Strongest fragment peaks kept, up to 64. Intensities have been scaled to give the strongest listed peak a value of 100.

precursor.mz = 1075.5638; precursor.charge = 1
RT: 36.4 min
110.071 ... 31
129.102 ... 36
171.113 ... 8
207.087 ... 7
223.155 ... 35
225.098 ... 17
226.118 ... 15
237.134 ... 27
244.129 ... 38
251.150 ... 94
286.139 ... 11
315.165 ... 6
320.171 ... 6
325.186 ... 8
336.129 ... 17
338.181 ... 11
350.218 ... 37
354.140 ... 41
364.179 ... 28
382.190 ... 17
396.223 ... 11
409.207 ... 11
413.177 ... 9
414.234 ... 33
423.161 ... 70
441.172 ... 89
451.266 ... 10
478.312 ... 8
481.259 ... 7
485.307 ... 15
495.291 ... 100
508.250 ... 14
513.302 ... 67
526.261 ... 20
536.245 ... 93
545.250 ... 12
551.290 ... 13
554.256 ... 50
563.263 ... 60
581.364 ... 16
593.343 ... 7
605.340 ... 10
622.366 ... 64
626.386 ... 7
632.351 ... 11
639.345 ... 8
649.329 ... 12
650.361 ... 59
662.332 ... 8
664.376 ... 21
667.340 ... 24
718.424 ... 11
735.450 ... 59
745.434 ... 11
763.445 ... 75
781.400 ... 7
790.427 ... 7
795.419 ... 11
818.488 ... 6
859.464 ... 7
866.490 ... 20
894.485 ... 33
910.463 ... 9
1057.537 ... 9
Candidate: VADKVHLMY, 99%
Elemental formula: C49H78N12O13S; Calculated monoisotopic mass: 1074.5532 Da; Error: +3.1 ppm; Share of listed intensity explained: 46%; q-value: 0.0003; Protein match: E3 ubiquitin/ISG15 ligase TRIM25 (TRIM25, Q14258); Position in protein: 593-601
Annotation: 110.071 (immonium H), 171.113 (b(2)), 286.139 (b(3)), 315.165 (int. ADK), 350.218 (int. VHL), 382.190 (int. HLM), 396.223 (b(4)-H2O), 414.234 (b(4)), 478.312 (int. KVHL), 481.259 (int. VHLM), 485.307 (a(5)), 495.291 (b(5)-H2O), 513.302 (b(5)), 545.250 (y(4)-H2O), 563.263 (y(4)), 622.366 (a(6)), 632.351 (b(6)-H2O), 650.361 (b(6)), 662.332 (y(5)), 735.450 (a(7)), 745.434 (b(7)-H2O), 763.445 (b(7)), 790.427 (y(6)), 866.490 (a(8)), 894.485 (b(8))

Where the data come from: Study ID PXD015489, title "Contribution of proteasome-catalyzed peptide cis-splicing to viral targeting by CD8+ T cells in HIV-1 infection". Sample species: Homo sapiens. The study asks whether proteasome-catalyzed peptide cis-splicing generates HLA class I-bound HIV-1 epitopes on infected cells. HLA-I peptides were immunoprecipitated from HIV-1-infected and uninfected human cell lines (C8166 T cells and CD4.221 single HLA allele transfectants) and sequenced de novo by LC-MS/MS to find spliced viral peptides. Sample conditions: strain: C8166; material: T cell line cells; treatment: uninfected; extract: HLA class I-bound peptides (W6/32 immunoprecipitation). The peptides went into the measurement without being digested by a protease. Instrument used: Orbitrap Fusion Lumos.